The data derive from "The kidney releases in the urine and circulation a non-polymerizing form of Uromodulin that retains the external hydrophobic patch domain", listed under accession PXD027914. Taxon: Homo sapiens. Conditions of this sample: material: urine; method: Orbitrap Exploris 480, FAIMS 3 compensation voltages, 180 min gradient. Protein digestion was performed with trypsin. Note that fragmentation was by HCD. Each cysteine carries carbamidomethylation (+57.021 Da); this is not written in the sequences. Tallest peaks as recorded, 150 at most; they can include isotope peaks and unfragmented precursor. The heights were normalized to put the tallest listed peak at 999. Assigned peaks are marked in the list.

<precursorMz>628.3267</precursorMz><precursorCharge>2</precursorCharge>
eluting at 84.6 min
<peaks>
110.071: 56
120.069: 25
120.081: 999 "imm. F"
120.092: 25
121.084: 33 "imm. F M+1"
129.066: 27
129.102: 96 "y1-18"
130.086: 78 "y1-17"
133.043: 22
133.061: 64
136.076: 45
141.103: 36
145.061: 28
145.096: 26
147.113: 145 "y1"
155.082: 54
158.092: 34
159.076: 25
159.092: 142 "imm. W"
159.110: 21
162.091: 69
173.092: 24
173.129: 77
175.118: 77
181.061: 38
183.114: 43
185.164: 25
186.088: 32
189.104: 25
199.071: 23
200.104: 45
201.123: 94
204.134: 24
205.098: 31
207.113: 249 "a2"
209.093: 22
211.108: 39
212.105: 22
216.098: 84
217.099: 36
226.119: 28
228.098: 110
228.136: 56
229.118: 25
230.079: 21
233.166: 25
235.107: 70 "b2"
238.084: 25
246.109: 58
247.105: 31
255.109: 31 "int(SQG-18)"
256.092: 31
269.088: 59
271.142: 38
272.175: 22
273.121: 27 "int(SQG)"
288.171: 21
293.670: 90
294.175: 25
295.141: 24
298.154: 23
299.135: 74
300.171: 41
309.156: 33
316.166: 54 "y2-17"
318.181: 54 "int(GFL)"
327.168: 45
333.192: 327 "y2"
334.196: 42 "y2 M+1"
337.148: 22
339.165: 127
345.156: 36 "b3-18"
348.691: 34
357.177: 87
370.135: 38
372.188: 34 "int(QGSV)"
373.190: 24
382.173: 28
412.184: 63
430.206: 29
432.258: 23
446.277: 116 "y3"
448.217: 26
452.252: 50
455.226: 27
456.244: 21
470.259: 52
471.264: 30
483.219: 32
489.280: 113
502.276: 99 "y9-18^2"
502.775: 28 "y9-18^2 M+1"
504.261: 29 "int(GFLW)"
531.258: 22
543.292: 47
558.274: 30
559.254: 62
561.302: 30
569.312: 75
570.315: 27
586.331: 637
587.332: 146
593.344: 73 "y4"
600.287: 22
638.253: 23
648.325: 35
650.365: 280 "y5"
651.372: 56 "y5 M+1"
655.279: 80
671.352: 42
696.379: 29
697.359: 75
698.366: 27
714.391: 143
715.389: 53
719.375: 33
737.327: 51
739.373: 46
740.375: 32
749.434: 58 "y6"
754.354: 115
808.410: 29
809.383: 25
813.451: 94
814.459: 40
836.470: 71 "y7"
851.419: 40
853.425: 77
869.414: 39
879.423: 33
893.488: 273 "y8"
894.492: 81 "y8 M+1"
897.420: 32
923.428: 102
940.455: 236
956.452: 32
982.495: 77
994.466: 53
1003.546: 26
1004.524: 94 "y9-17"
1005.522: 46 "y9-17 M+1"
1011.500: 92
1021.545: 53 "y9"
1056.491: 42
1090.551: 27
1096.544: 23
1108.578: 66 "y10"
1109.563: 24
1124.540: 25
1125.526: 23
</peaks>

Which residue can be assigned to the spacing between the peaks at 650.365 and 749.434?
They sit 99.069 apart, and that matches valine (V) (residue mass 99.068).

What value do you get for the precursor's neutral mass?
(m/z − 1.00728) × 2 = 1254.639 Da.

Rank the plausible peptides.
FSQGSVGFLWK, 0.99